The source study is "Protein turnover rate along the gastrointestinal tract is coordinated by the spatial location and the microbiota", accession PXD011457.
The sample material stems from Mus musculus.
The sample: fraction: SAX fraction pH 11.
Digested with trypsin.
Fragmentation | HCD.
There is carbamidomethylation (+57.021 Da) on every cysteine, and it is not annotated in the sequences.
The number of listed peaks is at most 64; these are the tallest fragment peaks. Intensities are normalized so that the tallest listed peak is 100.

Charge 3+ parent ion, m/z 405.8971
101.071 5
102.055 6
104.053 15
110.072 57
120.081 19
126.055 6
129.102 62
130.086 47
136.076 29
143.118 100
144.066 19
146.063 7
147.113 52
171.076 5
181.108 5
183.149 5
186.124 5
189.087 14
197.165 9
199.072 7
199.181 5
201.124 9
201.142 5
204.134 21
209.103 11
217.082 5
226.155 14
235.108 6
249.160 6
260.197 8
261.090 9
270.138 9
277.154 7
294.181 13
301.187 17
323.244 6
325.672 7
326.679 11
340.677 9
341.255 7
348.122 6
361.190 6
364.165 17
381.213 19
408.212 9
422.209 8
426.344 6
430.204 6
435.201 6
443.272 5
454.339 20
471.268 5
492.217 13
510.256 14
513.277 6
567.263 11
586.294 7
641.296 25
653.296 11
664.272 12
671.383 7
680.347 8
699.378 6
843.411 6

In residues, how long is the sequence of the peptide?
The peptide has 10 residues.

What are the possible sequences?
SGERHLYLIK
Certainty: 0.90

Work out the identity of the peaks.
129.102 [y1-H2O], 110.072 [immonium H], 147.113 [y1], 130.086 [y1-NH3], 136.076 [immonium Y], 567.263 [b5], 340.677 [b6^2], 422.209 [b7^2], 680.347 [b6], 260.197 [y2], 430.204 [b4], 843.411 [b7], 102.055 [immonium E]

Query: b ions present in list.
b4, b5, b6 and b7.

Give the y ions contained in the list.
y1 and y2.

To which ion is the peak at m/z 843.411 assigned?
m/z 843.411 = b7; the first 7 residues (SGERHLY), charge 1+.